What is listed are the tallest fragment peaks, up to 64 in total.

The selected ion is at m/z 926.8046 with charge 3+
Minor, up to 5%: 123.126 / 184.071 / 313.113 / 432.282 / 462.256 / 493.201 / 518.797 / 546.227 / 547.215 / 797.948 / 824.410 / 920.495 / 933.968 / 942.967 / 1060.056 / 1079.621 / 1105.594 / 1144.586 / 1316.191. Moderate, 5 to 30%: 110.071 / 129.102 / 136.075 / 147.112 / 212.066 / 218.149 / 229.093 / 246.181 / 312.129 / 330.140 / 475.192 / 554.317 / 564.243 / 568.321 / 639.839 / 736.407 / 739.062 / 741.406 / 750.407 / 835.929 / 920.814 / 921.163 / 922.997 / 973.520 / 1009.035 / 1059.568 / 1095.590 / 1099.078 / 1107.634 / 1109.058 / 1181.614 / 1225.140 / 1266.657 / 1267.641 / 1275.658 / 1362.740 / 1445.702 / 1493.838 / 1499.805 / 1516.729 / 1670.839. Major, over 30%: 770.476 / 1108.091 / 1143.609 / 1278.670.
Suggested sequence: NNTYAPTATSYTPNLARGDPGLATIAK
Estimated confidence: 99%
Lower-ranked matches: n/a
PTMs: none
Calculated monoisotopic mass: 2777.3984 Da
Precursor mass error: -2.3 ppm
Intensity explained: 55%
Order not shown by the fragments: S10-Y11, P13-D19, P20-A23, T24-I25
Ions assigned:
1108.091,y(22) 2+
770.476,y(8)
1143.609,y(23) 2+
229.093,b(2)
312.129,b(3)-H2O
1225.140,y(24) 2+
330.140,b(3)
973.520,y(19) 2+
1266.657,y(25)-H2O 2+
475.192,b(4)-H2O
147.112,y(1)
920.814,precursor-H2O 3+
1493.838,y(15)
1009.035,y(20) 2+
129.102,y(1)-H2O
922.997,y(18) 2+
212.066,b(2)-NH3
1099.078,y(22)-H2O 2+
564.243,b(5)
1059.568,y(21) 2+
136.075,Imm-Y
218.149,y(2)
1275.658,y(25) 2+
313.113,b(3)-NH3
493.201,b(4)
546.227,b(5)-H2O
432.282,y(4)
797.948,y(16) 2+
547.215,b(5)-NH3

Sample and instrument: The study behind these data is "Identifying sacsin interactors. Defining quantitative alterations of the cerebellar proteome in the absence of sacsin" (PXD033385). The study covers Homo sapiens and Mus musculus. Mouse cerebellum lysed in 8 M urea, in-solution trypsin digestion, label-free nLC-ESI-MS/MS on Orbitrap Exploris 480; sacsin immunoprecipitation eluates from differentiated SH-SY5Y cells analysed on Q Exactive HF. Conditions of this sample: strain: C57BL/6; material: cerebellum; genotype: wild type; extract: whole tissue lysate (8 M urea); method: Orbitrap Exploris 480. Proteolytic enzyme: trypsin. The peptide ions were fragmented by HCD.